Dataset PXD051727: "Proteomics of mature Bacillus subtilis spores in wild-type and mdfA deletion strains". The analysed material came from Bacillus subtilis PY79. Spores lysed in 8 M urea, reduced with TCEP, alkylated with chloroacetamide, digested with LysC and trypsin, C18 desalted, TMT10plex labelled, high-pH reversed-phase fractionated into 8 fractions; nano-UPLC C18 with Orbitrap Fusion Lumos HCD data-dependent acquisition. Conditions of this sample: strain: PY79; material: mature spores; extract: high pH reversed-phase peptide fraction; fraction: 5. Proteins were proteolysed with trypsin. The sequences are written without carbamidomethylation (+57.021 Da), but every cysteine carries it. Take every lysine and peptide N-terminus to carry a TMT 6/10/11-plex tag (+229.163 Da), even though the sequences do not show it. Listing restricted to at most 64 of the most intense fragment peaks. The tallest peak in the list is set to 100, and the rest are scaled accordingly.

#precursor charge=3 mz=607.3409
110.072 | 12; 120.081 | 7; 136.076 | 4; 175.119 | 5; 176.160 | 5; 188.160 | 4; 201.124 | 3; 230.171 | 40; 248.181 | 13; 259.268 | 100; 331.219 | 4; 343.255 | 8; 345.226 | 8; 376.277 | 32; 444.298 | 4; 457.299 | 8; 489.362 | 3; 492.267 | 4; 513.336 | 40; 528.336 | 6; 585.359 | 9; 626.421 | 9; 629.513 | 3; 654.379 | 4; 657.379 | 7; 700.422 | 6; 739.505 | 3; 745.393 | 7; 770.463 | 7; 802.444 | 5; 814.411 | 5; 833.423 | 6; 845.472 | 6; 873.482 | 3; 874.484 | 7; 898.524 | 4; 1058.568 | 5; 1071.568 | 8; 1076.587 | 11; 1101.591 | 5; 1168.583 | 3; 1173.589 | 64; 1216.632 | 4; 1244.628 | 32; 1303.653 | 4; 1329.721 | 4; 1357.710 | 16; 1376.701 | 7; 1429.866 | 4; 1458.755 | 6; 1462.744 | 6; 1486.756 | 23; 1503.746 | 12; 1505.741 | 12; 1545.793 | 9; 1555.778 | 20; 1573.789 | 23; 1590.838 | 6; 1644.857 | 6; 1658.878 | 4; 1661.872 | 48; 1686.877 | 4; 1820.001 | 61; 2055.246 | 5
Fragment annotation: nothing assigned
Rank 1: not identified
Observed mass: 1819.001 Da